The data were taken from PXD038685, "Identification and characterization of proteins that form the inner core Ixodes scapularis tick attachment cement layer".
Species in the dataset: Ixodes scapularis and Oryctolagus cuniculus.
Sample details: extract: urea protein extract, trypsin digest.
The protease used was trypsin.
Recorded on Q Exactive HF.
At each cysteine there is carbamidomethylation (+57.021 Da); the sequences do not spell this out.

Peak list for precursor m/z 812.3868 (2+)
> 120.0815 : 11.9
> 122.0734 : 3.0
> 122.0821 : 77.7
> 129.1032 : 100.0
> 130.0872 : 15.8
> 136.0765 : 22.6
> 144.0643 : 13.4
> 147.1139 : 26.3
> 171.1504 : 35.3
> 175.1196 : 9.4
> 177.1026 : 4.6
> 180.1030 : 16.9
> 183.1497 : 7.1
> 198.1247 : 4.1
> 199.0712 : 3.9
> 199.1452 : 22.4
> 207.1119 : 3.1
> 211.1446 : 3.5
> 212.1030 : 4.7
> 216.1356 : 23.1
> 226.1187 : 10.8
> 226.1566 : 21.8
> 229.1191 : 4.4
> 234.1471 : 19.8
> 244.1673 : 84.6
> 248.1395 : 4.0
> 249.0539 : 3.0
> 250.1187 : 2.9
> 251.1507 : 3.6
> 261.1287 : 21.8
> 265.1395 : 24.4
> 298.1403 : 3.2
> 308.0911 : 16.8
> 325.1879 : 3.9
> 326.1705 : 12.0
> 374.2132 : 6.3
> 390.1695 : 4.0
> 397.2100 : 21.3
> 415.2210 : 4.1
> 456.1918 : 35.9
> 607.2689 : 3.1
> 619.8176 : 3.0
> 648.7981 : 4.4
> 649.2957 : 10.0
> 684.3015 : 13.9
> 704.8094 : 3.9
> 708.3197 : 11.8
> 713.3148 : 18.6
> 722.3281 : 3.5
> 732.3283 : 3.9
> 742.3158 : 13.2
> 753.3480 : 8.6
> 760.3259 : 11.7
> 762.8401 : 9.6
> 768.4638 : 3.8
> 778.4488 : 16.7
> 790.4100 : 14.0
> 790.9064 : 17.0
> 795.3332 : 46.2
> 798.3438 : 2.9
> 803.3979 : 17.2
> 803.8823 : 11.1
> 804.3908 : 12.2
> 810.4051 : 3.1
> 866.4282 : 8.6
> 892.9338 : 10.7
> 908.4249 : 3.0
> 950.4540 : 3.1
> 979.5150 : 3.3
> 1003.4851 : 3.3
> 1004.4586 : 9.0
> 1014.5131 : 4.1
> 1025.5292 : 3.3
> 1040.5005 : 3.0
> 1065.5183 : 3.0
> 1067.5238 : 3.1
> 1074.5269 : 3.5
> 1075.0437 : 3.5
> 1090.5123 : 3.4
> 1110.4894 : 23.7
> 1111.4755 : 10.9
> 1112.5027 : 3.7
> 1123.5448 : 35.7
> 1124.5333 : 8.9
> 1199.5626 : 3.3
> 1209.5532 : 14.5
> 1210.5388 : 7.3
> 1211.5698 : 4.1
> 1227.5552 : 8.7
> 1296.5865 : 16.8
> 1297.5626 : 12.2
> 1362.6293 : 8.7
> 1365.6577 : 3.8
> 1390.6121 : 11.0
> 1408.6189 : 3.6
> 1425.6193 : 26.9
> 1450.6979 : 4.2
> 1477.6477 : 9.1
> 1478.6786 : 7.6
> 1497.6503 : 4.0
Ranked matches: unidentified